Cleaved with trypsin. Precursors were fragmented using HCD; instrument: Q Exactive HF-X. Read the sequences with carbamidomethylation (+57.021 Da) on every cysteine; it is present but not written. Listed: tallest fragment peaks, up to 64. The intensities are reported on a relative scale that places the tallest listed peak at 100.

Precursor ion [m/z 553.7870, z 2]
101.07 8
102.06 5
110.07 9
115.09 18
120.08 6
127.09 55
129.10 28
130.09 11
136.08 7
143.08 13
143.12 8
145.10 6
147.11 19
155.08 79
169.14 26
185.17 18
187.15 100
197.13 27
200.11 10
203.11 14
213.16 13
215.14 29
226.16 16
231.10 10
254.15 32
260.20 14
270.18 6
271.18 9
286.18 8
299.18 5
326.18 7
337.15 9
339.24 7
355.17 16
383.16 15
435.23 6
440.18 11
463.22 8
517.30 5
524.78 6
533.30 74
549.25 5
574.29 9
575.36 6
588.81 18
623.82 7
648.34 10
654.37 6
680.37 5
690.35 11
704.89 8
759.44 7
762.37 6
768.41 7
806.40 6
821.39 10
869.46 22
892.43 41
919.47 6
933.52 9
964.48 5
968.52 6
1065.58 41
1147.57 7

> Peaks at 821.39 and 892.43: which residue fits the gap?
The spacing of 71.04 matches alanine (A), whose residue mass is 71.04.

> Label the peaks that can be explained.
147.11 [y1]; 463.22 [y4]; 690.35 [y6]; 821.39 [y7]; 892.43 [y8]; 215.14 [b2]; 286.18 [b3]; 129.10 [y1-H2O]; 130.09 [y1-NH3]; 197.13 [b2-H2O]; 187.15 [a2]

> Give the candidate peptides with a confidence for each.
TIAMNLNDSK
ID confidence: 99%
Could also be: none
Apparently also in the isolation window: GPVLTEPVTNHEQLK, charge 3, m/z 554.64; its peaks: 155.08 [b2]; 254.15 [b3]; 260.20 [y2]; 517.30 [y4]; 654.37 [y5]; 768.41 [y6]; 869.46 [y7]; 968.52 [y8]; 1065.58 [y9]